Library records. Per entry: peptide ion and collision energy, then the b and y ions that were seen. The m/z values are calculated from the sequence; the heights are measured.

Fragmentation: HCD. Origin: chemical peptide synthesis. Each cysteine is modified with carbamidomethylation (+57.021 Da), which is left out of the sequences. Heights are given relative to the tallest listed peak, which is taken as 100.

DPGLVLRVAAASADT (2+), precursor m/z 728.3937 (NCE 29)
(120.07,33)[y1+] (213.09,36)[b2+] (235.09,87)[y2+] (270.11,100)[b3+] (306.13,10)[y3+] (383.19,64)[b4+]
(393.16,19)[y4+] (425.76,12)[b8++] (461.28,29)[b9++] (464.20,11)[y5+] (482.26,51)[b5+] (496.80,45)[b10++]
(532.32,44)[b11++] (535.24,11)[y6+] (575.83,23)[b12++] (595.34,14)[b6+] (611.35,12)[b13++] (668.86,9)[b14++]
(670.88,4)[y14++] (751.45,22)[b7+] (850.51,18)[b8+] (861.44,18)[y9+] (921.55,65)[b9+] (974.53,42)[y10+]
(992.59,59)[b10+] (1063.63,88)[b11+] (1073.59,74)[y11+] (1150.66,43)[b12+] (1186.68,6)[y12+] (1221.69,52)[b13+]
(1243.70,14)[y13+] (1336.72,12)[b14+]

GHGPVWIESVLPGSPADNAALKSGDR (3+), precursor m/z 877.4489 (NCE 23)
(175.12,6)[y1+] (195.09,27)[b2+] (252.11,13)[b3+] (434.20,7)[y4+] (448.23,6)[b5+] (466.25,12)[y9++]
(482.24,6)[b9++] (523.76,2)[y10++] (531.77,5)[b10++] (562.29,6)[y5+] (588.31,7)[b11++] (607.81,27)[y12++]
(634.31,9)[b6+] (651.33,5)[y13++] (675.38,4)[y6+] (728.36,100)[y15++] (746.42,8)[y7+] (747.39,11)[b7+]
(784.90,19)[y16++] (834.44,8)[y17++] (850.43,3)[b17++] (876.44,8)[b8+] (931.50,6)[y9+] (942.48,9)[y19++]
(942.97,13)[b19++] (963.47,7)[b9+] (999.02,10)[y20++] (1035.03,3)[b21++] (1046.52,7)[y10+] (1062.54,19)[b10+]
(1092.06,5)[y21++] (1099.07,4)[b22++] (1171.10,4)[b24++] (1175.62,37)[b11+] (1190.12,10)[y23++] (1214.61,30)[y12+]
(1218.63,24)[y24++] (1228.61,3)[b25++] (1358.67,6)[y14+] (1416.73,4)[b14+] (1455.72,35)[y15+] (1568.80,5)[y16+]
(1699.84,3)[b17+]

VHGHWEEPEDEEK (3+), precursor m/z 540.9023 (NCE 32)
(147.11,38)[y1+] (237.13,45)[b2+] (276.16,22)[y2+] (294.16,6)[b3+] (309.15,14)[b5++] (373.66,90)[y6++]
(373.67,90)[b6++] (405.20,13)[y3+] (431.21,41)[b4+] (438.19,36)[b7++] (520.22,27)[y4+] (608.75,10)[b10++]
(617.29,16)[b5+] (649.27,18)[y5+] (664.28,10)[y10++] (692.79,30)[y11++] (746.32,100)[y6+] (746.34,100)[b6+]
(761.32,19)[y12++] (875.36,38)[y7+] (875.38,38)[b7+] (1004.41,11)[y8+]

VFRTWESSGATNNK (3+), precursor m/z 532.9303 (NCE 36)
(147.11,39)[y1+] (247.14,5)[b2+] (261.16,44)[y2+] (375.20,35)[y3+] (403.25,17)[b3+] (476.25,66)[y4+]
(504.29,30)[b4+] (547.28,35)[y5+] (604.30,100)[y6+] (690.37,58)[b5+] (691.34,60)[y7+] (749.36,20)[y13++]
(778.37,49)[y8+] (819.41,62)[b6+] (906.45,21)[b7+]

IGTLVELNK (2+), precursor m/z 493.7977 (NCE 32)
(147.11,27)[y1+] (171.11,39)[b2+] (261.16,38)[y2+] (272.16,33)[b3+] (358.22,6)[y6++] (374.24,32)[y3+]
(385.24,5)[b4+] (503.28,57)[y4+] (602.35,94)[y5+] (613.36,9)[b6+] (715.43,40)[y6+] (816.48,29)[y7+]
(873.50,100)[y8+]

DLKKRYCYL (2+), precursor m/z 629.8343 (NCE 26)
(295.17,8)[y2+] (482.76,13)[b7++] (515.78,58)[y7++] (564.29,65)[b8++] (572.32,100)[y8++] (774.36,19)[y5+]
(804.47,8)[b6+] (902.46,49)[y6+] (1030.55,25)[y7+]

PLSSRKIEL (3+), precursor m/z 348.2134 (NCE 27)
(132.10,89)[y1+] (416.75,75)[y7++] (456.27,40)[b8++] (473.29,100)[y8++] (832.49,43)[y7+]